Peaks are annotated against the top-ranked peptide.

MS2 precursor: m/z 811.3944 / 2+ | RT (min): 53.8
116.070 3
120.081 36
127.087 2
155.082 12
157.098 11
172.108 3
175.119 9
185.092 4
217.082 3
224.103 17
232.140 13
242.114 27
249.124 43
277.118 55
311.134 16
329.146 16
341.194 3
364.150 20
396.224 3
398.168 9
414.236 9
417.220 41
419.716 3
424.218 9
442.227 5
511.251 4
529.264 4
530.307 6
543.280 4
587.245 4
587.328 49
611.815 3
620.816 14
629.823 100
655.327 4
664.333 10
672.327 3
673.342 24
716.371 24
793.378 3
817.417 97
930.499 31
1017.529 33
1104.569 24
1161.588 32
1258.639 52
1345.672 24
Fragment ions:
m/z 175.119: y1
m/z 232.140: y2
m/z 417.220: y4
m/z 530.307: y5
m/z 587.328: y6
m/z 716.371: y7
m/z 817.417: y8
m/z 930.499: y9
m/z 1017.529: y10
m/z 1104.569: y11
m/z 1161.588: y12
m/z 1258.639: y13
m/z 629.823: y13++
m/z 1345.672: y14
m/z 673.342: y14++
m/z 277.118: b2
m/z 364.150: b3
m/z 620.816: y13-H2O++
m/z 664.333: y14-H2O++
m/z 587.245: b6-H2O
m/z 249.124: a2
m/z 127.087: int(PG-CO)
m/z 155.082: int(PG)
m/z 157.098: int(SP-CO)
m/z 185.092: int(SP)
m/z 217.082: int(ES)
m/z 224.103: int(SPG-H2O)
m/z 242.114: int(SPG)
m/z 329.146: int(SPGS)
m/z 442.227: int(PGSSI)
m/z 543.280: int(PGSSIT)
m/z 120.081: imm(F)
Suggested sequence: FESPGSSITEGIGQGR (confidence 99%)
PTMs: none | Elemental formula: C68H108N20O26 | Calculated mass: 1620.7744 Da | Precursor mass error: -0.1 ppm | Intensity explained: 92% | Protein match: Pyridoxal-5'-phosphate-dependent enzyme, beta subunit (Pden_3861, A1B8T3) | Protein positions: 223-238 | Measured neutral mass: 1620.774 Da | Stretches of unproven order: F1-E2, G13-Q14

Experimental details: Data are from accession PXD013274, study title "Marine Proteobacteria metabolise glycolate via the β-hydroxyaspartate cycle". Sample species: Paracoccus denitrificans PD1222. Protein digestion was performed with trypsin. Analysis was carried out on Q Exactive.